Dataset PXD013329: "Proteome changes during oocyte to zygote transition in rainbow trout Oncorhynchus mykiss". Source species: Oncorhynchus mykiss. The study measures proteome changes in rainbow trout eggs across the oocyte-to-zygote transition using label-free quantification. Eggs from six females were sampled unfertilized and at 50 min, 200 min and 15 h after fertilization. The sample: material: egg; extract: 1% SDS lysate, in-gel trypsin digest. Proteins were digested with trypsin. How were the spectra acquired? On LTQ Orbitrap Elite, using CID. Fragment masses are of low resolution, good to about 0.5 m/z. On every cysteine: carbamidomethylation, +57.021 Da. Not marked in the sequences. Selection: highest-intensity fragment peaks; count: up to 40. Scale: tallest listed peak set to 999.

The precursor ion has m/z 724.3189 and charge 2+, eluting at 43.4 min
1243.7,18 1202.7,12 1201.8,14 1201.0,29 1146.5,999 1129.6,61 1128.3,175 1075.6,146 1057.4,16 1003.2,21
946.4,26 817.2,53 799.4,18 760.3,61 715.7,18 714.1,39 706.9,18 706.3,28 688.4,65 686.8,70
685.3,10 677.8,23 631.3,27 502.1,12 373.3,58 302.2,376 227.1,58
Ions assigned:
m/z 302.2: y(3)
m/z 373.3: y(4)
m/z 631.3: y(6)
m/z 688.4: b(6)
m/z 760.3: y(7)
m/z 799.4: b(7)-H2O
m/z 817.2: b(7)
m/z 946.4: b(8)
m/z 1003.2: y(9)
m/z 1057.4: b(9)-H2O
m/z 1075.6: b(9)
m/z 1128.3: b(10)-H2O
m/z 1146.5: b(10)
m/z 1243.7: b(11)
ID: VITMNEEEEAPEG - near certain, 99%
Modifications: none; Elemental formula: C59H94N14O26S; Calculated monoisotopic mass: 1446.6184 Da; Cleavages seen: 7 of 12; Order not fixed by the main ion series: V1-M4, N5-E6, E12-G13